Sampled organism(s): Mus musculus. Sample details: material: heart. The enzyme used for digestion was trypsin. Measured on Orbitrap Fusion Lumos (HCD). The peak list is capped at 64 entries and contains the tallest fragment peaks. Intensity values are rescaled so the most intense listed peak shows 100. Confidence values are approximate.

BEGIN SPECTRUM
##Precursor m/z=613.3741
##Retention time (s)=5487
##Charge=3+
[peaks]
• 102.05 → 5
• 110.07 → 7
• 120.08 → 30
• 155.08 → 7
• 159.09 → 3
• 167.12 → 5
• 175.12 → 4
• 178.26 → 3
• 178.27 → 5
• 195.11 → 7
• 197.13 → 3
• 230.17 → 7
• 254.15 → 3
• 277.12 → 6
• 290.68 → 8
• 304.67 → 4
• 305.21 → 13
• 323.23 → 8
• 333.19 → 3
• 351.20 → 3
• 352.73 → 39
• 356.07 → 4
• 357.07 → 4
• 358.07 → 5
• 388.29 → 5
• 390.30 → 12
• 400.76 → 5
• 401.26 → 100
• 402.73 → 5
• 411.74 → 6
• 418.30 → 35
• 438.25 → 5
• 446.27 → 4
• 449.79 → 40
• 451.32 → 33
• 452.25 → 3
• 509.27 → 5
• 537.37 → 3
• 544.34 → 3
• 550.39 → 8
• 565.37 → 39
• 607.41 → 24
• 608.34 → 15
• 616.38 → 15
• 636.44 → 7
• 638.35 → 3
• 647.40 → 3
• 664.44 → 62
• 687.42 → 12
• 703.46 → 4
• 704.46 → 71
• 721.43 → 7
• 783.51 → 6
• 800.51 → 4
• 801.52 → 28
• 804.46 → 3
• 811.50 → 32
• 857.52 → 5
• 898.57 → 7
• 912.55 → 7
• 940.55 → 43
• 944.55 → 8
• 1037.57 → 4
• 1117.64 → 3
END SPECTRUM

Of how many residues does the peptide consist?
11 amino acid residues.

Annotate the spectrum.
401.26 y5 2+; 704.46 y4; 664.44 b3; 940.55 b5; 449.79 y6 2+; 565.37 b2; 352.73 y4 2+; 418.30 b1; 451.32 y1; 811.50 b4; 120.08 Imm-F; 801.52 y5; 607.41 y3; 305.21 intact tag; 390.30 a1; 550.39 y2; 912.55 a5; 195.11 int(PP); 636.44 a3; 155.08 int(PG); 898.57 y6; 783.51 a4; 277.12 int(FE); 167.12 int(PP-CO); 102.05 Imm-E; 254.15 int(PGV); 537.37 a2; 351.20 int(PPGV)

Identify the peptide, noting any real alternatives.
(tmtpro)-IFVFEPPPGVK(tmtpro)
Confidence: 0.99
Probably mixed in: (tmtpro)-M(ox)GVITASGLAGLLSAR (3+, m/z 613.02): 175.12 y1; 333.19 y3; 446.27 y4; 509.27 b2; 608.34 b3; 616.38 y6; 687.42 y7; 721.43 b4; 857.52 y9; 944.55 y10; 1037.57 b8